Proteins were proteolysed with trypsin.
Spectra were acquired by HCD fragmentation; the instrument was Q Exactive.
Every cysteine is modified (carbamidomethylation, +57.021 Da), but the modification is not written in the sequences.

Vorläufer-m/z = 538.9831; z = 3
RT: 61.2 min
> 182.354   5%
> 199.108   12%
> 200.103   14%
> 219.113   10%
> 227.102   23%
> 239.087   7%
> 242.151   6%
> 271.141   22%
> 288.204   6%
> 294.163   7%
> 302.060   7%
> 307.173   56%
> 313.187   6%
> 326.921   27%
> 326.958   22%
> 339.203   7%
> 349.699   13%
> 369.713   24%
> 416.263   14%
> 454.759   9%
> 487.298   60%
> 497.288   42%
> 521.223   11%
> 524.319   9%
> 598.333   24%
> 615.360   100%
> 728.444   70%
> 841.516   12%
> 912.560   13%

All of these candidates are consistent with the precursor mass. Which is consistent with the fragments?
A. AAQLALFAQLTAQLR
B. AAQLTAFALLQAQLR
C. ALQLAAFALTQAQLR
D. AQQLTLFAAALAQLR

Candidate B: AAQLTAFALLQAQLR.

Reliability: 0.99
Peak labels: 288.204 [y2], 416.263 [y3], 487.298 [y4], 615.360 [y5], 728.444 [y6], 912.560 [y8], 271.141 [b3], 598.333 [y5-17], 200.103 [internal AQ], 219.113 [internal AF], 242.151 [internal QL], 313.187 [internal AQL]